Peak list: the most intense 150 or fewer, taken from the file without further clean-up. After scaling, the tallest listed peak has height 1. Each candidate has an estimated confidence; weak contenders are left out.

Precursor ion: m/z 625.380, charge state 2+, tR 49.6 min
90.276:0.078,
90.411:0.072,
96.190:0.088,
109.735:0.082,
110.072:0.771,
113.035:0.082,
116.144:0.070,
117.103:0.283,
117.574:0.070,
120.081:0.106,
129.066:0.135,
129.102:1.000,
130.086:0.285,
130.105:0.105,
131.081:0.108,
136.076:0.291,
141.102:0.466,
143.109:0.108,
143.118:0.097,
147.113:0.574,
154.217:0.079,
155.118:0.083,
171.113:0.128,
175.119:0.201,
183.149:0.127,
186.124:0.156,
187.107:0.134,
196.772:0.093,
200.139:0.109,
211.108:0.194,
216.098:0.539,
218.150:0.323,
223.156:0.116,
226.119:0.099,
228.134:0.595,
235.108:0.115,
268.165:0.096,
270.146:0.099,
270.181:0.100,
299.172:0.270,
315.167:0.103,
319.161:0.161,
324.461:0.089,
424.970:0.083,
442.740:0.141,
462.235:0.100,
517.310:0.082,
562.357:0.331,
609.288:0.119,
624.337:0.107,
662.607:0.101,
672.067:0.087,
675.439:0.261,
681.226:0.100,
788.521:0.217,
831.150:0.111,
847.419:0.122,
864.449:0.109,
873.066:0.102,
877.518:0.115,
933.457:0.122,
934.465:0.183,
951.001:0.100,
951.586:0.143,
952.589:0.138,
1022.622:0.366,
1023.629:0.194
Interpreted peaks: y1 at 147.113; y5 at 562.357; y6 at 675.439; y7 at 788.521; y8 at 951.586; y9 at 1022.622; b2 at 228.134; b3 at 299.172; b4 at 462.235; y1-H2O at 129.102; y1-NH3 at 130.086; b2-NH3 at 211.108; a2 at 200.139; imm. Y at 136.076; y1-H2O iso1 at 130.105; y8 iso1 at 952.589; y9 iso1 at 1023.629
Best hit: VQAYIISSLKK (99%)
Mods: none; Calculated mass: 1248.7442 Da; Intensity explained: 42%; Bond coverage: 6 of 10; Protein: EH domain-containing protein 1 (ehd1a, A0A8C4GNZ1); Species: Dicentrarchus labrax; Precursor neutral mass: 1248.745 Da

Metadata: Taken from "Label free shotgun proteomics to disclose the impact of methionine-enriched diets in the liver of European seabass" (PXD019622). Sample from Dicentrarchus labrax. Sample conditions: material: liver; time: 85 days of feeding. Proteolysis was carried out with trypsin. MS/MS acquired on Q Exactive.